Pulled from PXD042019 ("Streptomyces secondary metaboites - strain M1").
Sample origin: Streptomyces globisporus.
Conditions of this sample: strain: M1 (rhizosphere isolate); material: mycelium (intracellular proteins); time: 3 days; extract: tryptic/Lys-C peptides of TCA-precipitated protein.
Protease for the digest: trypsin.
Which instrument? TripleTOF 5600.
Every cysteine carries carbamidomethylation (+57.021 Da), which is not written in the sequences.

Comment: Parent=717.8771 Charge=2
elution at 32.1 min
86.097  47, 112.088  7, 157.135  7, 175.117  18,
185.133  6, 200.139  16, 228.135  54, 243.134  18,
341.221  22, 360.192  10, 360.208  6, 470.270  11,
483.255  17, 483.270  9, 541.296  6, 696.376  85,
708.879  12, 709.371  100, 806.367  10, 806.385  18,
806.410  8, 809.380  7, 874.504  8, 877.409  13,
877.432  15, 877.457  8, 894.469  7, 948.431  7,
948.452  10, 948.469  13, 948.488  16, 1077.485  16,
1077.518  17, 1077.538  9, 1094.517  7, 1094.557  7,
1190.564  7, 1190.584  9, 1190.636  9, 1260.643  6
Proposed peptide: [Carbamyl]-AILEAASGYRGQR [0.85]
Modifications: carbamylation on the N-terminus
Elemental formula: C60H99N21O20
Monoisotopic mass: 1433.7375 Da
Explained intensity: 63%
Bonds covered: 6 of 12
Neutral mass: 1433.740 Da
Order not fixed by the main ion series: A1-I2, A6-R10, G11-Q12
Annotated peaks: 86.097 (imm L/I), 112.088 (imm R-NH3), 175.117 (y1), 200.139 (a2), 228.135 (b2), 243.134 (internal-LE), 341.221 (b3), 360.192 (y3), 470.270 (b4), 483.255 (y9++), 541.296 (b5), 708.879 (precursor-H2O++), 709.371 (precursor-NH3++), 806.385 (y7-NH3), 877.432 (y8-NH3), 894.469 (y8), 948.469 (y9-NH3), 1077.518 (y10-NH3), 1094.517 (y10), 1190.584 (y11-NH3), 1260.643 (b12)